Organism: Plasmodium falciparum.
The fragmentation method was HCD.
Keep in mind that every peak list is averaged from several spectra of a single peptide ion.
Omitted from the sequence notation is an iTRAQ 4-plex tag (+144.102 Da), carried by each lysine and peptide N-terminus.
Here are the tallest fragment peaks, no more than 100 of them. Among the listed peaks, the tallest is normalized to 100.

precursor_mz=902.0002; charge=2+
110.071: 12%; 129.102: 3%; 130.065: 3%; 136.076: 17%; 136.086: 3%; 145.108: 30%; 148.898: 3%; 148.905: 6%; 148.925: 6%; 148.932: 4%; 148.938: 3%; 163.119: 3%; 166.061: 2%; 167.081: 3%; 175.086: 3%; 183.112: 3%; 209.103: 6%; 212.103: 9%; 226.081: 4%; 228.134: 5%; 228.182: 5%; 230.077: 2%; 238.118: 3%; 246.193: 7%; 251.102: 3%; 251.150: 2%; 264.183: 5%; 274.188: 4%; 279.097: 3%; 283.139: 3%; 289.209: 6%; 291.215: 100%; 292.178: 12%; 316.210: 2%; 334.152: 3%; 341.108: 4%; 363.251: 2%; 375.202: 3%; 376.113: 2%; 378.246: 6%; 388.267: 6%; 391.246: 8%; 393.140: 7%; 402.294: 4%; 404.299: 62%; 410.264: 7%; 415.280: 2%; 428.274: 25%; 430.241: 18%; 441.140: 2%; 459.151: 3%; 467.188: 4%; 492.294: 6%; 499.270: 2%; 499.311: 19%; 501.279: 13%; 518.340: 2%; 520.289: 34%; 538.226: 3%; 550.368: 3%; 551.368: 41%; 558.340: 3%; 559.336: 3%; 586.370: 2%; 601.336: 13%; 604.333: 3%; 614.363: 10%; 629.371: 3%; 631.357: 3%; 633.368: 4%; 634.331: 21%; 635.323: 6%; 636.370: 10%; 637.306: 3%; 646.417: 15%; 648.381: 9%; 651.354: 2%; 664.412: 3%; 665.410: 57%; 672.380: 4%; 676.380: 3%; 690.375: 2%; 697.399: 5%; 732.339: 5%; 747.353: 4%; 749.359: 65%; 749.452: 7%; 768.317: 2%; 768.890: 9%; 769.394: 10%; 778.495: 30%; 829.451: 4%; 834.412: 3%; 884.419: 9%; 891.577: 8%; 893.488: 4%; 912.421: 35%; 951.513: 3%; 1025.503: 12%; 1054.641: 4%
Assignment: FVENDYIINFIK, probability 99%
Mods: only the fixed ones | Theoretical neutral mass: 1801.9858 Da | Cleavages seen: 11 of 11 | Order not shown by the fragments: none
Labelled peaks: 136.076 immonium Y; 145.108 cleaved tag; 228.134 int IN; 230.077 int ND; 251.102 int DY-CO; 264.183 a1; 274.188 y1-NH3; 279.097 int DY; 291.215 y1; 292.178 b1; 363.251 a2; 375.202 int INF; 391.246 b2; 393.140 int NDY; 404.299 y2; 492.294 a3; 520.289 b3; 551.368 y3; 634.331 b4; 648.381 y4-NH3; 665.410 y4; 732.339 b5-NH3; 749.359 b5; 778.495 y5; 884.419 a6; 891.577 y6; 893.488 precursor-NH3 2+; 912.421 b6; 1025.503 b7; 1054.641 y7